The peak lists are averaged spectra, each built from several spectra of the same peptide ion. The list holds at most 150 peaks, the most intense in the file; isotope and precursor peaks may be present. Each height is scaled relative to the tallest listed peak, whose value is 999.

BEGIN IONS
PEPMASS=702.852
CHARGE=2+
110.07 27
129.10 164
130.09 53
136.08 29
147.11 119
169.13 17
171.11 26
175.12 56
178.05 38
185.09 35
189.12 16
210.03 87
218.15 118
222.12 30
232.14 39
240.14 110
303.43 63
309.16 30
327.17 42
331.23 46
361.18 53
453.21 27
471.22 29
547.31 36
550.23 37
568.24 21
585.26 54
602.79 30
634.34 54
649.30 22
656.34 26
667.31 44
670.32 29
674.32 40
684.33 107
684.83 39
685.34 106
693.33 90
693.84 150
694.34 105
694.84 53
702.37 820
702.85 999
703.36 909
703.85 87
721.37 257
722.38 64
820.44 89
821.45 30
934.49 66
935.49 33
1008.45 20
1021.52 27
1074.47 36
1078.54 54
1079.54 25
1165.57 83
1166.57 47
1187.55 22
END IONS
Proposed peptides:
#1 Q[-17.0265]KSGSNVSSSELAK	confident, 99%
Mods: cyclisation to pyroglutamate on Q1; Formula: C57H97N17O24; Intensity explained: 71%; Cleavages seen: 11 of 13; Order taken from the database: Q1-K2, S10-E11
Interpreted peaks:
- prec²⁺, 702.85
- prec²⁺ iso1, 703.36
- y7, 721.37
- y1-H2O, 129.10
- prec-H2O²⁺, 693.84
- y1, 147.11
- y2, 218.15
- b2, 240.14
- b7, 684.33
- prec-H2O²⁺ iso1, 694.34
- y8, 820.44
- prec²⁺ iso2, 703.85
- y12, 1165.57
- y9, 934.49
- y7 iso1, 722.38
- y11, 1078.54
- y6, 634.34
- b6, 585.26
- prec-H2O²⁺ iso2, 694.84
- y1-NH3, 130.09
- y12 iso1, 1166.57
- y3, 331.23
- b7-NH3, 667.31
- b3, 327.17
- y5, 547.31
- b11, 1074.47
- y9 iso1, 935.49
- y8 iso1, 821.45
- b3-H2O, 309.16
- b2-H2O, 222.12
- b5, 471.22
- b5-H2O, 453.21
- y10, 1021.52
- a7, 656.34
- y11 iso1, 1079.54
- b12, 1187.55
- b6-NH3, 568.24

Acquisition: Source organism: Escherichia coli. Precursor fragmentation: HCD.